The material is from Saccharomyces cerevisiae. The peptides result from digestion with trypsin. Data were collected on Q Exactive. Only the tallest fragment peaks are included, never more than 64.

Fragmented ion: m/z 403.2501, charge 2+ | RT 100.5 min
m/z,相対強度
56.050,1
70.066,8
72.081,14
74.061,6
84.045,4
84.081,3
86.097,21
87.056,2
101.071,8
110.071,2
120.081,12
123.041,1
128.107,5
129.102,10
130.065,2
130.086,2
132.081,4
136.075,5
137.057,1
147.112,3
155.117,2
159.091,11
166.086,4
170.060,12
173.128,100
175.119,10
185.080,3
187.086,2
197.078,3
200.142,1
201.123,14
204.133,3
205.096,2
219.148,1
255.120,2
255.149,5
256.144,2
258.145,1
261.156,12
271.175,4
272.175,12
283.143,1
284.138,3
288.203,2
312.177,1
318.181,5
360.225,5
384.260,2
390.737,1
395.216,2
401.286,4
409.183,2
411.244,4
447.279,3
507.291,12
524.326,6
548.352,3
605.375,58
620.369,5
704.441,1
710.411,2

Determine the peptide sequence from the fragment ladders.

The neutral mass is 804.486 Da for the 2+ precursor at m/z 403.2501.

For the y series, read from the C-terminus and start from water plus a proton (19.018):
y1 175.119: +156.101 = R
y2 288.203: +113.084 = L/I
y3 401.286: +113.083 = L/I
y4 548.352: +147.066 = F
y5 605.375: +57.023 = G
y6 704.441: +99.066 = V
Gap between the last y ion and the whole peptide (MH+): 101.05 = T

The b ladder begins at 1.007 (a proton) and is read from the N-terminus:
b2 201.123: +200.116 = a gap (could be L/I + S, or T + V, in either order)
b3 258.145: +57.022 = G

The peptide in the match is TVGFLLR, at 804.486 Da by calculation. Telling L from I takes more than these masses.

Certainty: 99%
What each peak is:
- a2, 173.128
- y5, 605.375
- L/I immonium, 86.097
- V immonium, 72.081
- b2, 201.123
- F immonium, 120.081
- y1, 175.119
- a1, 74.061
- internal-GFL, 318.181
- y2-17, 271.175
- y3, 401.286
- y4, 548.352
- y2, 288.203
- y3-17, 384.260
- internal-GF, 205.096
- y6, 704.441
- b3, 258.145